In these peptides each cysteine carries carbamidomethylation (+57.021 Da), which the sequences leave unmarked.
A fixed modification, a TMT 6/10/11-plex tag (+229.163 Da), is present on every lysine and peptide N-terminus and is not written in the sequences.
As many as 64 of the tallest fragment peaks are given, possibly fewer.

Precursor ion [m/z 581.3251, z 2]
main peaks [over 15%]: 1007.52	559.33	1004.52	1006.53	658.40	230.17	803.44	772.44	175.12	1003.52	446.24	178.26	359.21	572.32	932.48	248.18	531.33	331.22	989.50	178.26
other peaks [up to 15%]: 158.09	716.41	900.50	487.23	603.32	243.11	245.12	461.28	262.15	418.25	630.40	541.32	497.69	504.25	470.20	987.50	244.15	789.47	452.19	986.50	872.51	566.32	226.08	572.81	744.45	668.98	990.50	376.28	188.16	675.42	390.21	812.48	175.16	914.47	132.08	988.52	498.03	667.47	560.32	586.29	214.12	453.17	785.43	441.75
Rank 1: ESLVNQSR [0.99]
PTMs: only the fixed ones | Monoisotopic mass: 1160.6352 Da | Backbone bonds with an ion: 7 of 7 | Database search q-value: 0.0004 | Species: Cricetulus griseus | Order not fixed by the main ion series: none
Ions assigned:
175.12,y1
262.15,y2
390.21,y3
504.25,y4
603.32,y5
716.41,y6
803.44,y7
359.21,b1
446.24,b2
559.33,b3
658.40,b4
772.44,b5
900.50,b6
158.09,y1-NH3
245.12,y2-NH3
487.23,y4-NH3
586.29,y5-NH3
785.43,y7-H2O
541.32,b3-H2O
331.22,a1
418.25,a2
531.33,a3
630.40,a4
744.45,a5
872.51,a6
572.32,precursor-H2O²⁺
572.81,precursor-NH3²⁺
214.12,internal VN
243.11,internal NQ
230.17,tag ion

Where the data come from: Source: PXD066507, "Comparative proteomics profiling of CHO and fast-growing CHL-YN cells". The sample is from Cricetulus griseus. Experimental condition: tmt channels: CHO-K1-IgG cells, CHL-YN-IgG cells, lung tissue (triplicates); fraction: 23. Digested with trypsin. Instrument = Orbitrap Fusion Lumos; fragmentation = HCD.